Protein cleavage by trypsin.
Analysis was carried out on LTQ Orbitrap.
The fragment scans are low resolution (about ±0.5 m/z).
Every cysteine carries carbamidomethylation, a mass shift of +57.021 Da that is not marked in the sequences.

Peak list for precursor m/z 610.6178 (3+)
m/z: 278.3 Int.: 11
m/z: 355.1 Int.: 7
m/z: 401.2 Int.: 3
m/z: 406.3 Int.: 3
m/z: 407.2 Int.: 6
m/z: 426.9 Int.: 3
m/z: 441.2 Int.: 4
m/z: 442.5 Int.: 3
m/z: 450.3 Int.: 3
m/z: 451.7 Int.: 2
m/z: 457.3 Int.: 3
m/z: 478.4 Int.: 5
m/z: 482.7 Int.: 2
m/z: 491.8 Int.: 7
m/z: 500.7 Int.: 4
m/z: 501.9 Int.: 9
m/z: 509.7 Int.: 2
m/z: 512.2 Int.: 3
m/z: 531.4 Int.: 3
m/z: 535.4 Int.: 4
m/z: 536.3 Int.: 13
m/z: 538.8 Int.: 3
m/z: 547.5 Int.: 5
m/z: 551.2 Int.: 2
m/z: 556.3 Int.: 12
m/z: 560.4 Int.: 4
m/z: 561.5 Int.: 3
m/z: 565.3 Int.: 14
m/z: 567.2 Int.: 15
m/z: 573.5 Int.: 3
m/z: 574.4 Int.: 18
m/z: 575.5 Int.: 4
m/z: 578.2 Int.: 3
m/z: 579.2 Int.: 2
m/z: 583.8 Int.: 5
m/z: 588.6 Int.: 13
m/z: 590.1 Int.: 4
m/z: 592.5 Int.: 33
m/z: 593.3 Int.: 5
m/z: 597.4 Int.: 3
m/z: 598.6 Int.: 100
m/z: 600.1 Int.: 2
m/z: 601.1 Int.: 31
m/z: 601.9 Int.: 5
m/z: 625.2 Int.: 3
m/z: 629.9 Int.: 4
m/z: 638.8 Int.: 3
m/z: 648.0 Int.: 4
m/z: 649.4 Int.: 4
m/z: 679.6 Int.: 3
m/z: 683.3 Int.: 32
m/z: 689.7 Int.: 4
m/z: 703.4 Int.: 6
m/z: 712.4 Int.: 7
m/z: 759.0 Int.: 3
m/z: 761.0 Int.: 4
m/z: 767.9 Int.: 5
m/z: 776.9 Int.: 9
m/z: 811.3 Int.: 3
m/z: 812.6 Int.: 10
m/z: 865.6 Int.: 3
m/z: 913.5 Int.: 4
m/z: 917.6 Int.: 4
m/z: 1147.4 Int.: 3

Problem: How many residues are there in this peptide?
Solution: Residues: 16.

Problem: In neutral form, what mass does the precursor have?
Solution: The expression (m/z − 1.00728) × 3 evaluates to 1828.832 Da.

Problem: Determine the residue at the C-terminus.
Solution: R, that is, arginine.

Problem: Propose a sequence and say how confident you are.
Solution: VSHQGYGSTTEFEEPR[Label:13C(6)] (0.99)

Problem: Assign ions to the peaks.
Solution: 278.3: y2, 407.2: y3, 536.3: y4, 565.3: b11-H2O++, 574.4: b11++, 648.0: b12++, 683.3: y5, 776.9: b14++, 812.6: y6, 913.5: y7, 917.6: b9

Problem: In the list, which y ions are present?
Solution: y2, y3, y4, y5, y6 and y7.

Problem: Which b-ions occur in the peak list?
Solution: b9, b11, b12 and b14.